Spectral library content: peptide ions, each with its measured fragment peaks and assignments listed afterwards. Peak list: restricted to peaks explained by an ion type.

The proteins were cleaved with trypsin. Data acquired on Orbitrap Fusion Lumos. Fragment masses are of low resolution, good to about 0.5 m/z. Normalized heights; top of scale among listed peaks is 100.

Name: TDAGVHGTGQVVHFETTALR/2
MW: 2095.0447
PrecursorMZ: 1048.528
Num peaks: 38
110.04 69 imm. H
175.15 57 y1
288.08 17 b3
345.10 40 b4
359.23 10 y3
416.27 26 a5
426.25 11 b5-18
444.24 25 b5
460.34 10 y4
553.27 37 a6
561.35 26 y5
563.23 18 b6-18
581.35 58 b6
638.29 31 b7
651.33 10 y11^2
679.37 12 y12^2
690.38 25 y6
739.44 26 b8
758.62 22 y14^2
796.43 17 b9
818.05 23 y15-18^2
826.94 100 y15^2
837.45 48 y7
838.31 10 y7 isotope
905.15 15 y17^2 or b18^2
924.30 13 b10
940.54 73 y18^2
974.53 86 y8
975.53 13 y8 isotope
1023.48 31 b11
1039.72 47 p-18^2
1073.57 43 y9
1074.48 11 y9 isotope
1122.62 9 b12
1172.67 22 y10
1259.66 11 b13
1357.73 14 y12
1515.80 20 y14
Estimated confidence: very strong, 99%

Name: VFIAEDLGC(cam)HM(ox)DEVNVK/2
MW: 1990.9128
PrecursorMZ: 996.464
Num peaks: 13
120.15 25 imm. F
129.04 21 y1-18
147.13 23 y1
219.20 69 a2
246.15 33 y2
247.16 100 b2
360.22 71 y3 or b3
431.32 16 b4
459.22 14 y4
675.33 13 b6
816.94 22 y14^2 or b14^2
850.27 16 y7
969.41 12 y8-18
Estimated confidence: very strong, 99%

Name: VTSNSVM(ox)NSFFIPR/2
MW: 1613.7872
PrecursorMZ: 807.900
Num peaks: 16
173.15 17 a2
175.22 18 y1
183.23 11 b2-18
201.20 16 b2
255.24 9 y2-17
270.18 12 b3-18
272.21 100 y2
385.36 23 y3
386.30 8 y3 isotope
471.25 8 b5-18
489.25 8 b5
532.34 14 y4
679.43 11 y5
766.46 13 y6
880.51 14 y7
1027.52 15 y8
Estimated confidence: very strong, 99%

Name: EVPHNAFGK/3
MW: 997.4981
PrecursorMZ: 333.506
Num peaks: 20
110.25 73 imm. H
120.27 70 imm. F
129.18 100 y1-18
147.24 57 y1
186.21 38 y2-18
201.23 82 a2
204.22 79 y2
211.21 14 b2-18
229.24 11 b2
289.27 21 b5^2
298.30 12 a3
337.36 99 y6^2
351.24 60 y3
385.96 27 y7^2
422.27 26 y4
423.21 9 y4 isotope
519.33 15 y5-17
536.36 50 y5
537.40 20 y5 isotope
673.42 36 y6
Estimated confidence: very strong, 99%

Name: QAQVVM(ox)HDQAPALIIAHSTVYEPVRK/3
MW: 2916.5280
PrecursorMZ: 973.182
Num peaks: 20
110.23 100 imm. H
200.17 46 b2
328.22 82 b3
409.33 48 b4-18
410.20 51 b4-17
427.25 43 b4
482.29 35 y4-17
499.39 82 y4
508.42 48 b5-18
526.28 31 b5
608.58 89 y10^2
694.54 44 b13-18^2
760.34 33 b14^2
791.52 79 y6
816.78 30 b15^2
890.56 36 y7
897.77 61 y16^2
991.57 71 y8
1078.59 88 y9
1215.74 38 y10
Estimated confidence: very strong, 99%

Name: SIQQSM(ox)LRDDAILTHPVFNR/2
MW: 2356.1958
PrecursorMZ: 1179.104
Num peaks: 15
110.18 26 imm. H
175.17 81 y1
436.27 29 y3
615.36 27 y5-17
632.41 97 y5
633.30 14 y5 isotope
769.45 42 y6
770.27 16 y6 isotope
870.59 37 y7
1096.58 42 y9
1126.44 100 y19-18^2
1167.72 73 y10
1168.61 21 y10 isotope
1190.60 25 b10
1282.83 44 y11
Estimated confidence: very strong, 99%